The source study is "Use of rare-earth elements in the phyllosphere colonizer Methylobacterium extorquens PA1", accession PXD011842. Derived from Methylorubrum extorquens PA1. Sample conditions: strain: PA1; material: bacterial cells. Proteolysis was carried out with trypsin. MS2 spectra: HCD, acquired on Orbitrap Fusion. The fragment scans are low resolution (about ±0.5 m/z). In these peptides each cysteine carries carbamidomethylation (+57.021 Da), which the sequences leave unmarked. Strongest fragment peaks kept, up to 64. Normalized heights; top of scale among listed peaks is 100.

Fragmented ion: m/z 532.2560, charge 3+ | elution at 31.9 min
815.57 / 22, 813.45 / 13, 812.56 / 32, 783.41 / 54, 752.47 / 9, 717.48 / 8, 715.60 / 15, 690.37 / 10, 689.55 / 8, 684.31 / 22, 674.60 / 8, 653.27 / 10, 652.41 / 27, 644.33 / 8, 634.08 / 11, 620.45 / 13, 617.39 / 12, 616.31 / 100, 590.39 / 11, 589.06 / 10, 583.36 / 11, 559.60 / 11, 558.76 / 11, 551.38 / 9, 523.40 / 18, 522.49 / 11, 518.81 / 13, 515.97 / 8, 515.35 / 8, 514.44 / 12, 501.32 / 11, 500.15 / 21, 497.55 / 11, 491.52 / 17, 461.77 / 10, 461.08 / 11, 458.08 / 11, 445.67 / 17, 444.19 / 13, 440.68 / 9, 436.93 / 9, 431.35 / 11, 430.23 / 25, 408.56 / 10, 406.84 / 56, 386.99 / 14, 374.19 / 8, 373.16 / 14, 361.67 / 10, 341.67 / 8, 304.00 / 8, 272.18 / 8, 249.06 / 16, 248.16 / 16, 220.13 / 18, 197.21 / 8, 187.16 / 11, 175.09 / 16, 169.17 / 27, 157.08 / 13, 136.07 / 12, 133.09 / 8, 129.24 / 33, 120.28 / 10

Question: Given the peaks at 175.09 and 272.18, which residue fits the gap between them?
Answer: Here the gap is 97.09, a match for proline (P) with its residue mass of 97.05.

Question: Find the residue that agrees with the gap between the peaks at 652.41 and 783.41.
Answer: The step is 131.00; methionine (M) has residue mass 131.04 and matches it.

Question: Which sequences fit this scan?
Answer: KSDASYMPVGESAPR [99%]

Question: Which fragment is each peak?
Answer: {"y1": 175.09, "y2": 272.18, "y4": 430.23, "y6": 616.31, "y8": 812.56, "y8 2+": 406.84, "y13 2+": 690.37, "b6": 652.41, "b7": 783.41, "b8 2+": 440.68, "b10 2+": 518.81, "b11 2+": 583.36, "imm(Y)": 136.07, "y6 isotope": 617.39, "b6 isotope": 653.27, "y8 isotope": 813.45}

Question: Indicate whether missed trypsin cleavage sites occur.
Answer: 1, located after K1.

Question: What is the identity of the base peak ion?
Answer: m/z 616.31 is assigned as y6, that is, the last 6 residues (GESAPR), charge 1+.

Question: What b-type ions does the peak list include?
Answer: b6, b7, b8, b10 and b11.

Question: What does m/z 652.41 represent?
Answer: The peak at m/z 652.41 belongs to b6, i.e. the first 6 residues (KSDASY), charge 1+.